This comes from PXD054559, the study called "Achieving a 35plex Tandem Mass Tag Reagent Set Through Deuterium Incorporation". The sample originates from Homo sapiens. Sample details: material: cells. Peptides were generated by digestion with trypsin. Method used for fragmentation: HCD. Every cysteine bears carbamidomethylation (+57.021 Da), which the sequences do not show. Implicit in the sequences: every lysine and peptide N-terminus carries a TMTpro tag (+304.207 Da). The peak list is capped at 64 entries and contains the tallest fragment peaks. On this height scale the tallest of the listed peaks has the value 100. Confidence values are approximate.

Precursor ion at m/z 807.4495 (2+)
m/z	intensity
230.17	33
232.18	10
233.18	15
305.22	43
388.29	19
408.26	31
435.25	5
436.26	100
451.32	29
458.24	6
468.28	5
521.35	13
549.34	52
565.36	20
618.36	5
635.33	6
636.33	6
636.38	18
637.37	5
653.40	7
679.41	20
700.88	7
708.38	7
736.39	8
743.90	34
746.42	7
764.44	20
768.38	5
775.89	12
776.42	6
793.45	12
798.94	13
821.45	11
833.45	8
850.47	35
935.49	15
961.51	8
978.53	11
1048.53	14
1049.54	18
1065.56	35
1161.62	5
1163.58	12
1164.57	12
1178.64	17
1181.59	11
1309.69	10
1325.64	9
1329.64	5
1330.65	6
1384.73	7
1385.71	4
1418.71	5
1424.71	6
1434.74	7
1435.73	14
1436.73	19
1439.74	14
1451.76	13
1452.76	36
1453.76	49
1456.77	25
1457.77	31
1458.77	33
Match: MISQGNNNK (0.99)
PTMs: only the fixed ones; Formula: C55[13C]14H118N16[15N]4O21S; Calculated monoisotopic mass: 1612.8852 Da; Precursor mass error: -0.5 ppm; Explained intensity: 52%; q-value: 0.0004; Protein: CCR4-NOT transcription complex subunit 10 (CNOT10, Q9H9A5); Species: Homo sapiens; Neutral mass: 1612.884 Da; Stretches of unproven order: none
Labelled peaks: {"305.22": "tag ion", "408.26": "a1", "436.26": "b1", "451.32": "y1", "521.35": "a2", "549.34": "b2", "565.36": "y2", "618.36": "b3-H2O", "679.41": "y3", "746.42": "b4-H2O", "764.44": "b4", "776.42": "y4-NH3", "793.45": "y4", "798.94": "p-NH3^2", "821.45": "b5", "833.45": "y5-NH3", "850.47": "y5", "935.49": "b6", "961.51": "y6-NH3", "978.53": "y6", "1048.53": "y7-NH3", "1049.54": "b7", "1065.56": "y7", "1161.62": "y8-NH3", "1163.58": "b8", "1178.64": "y8"}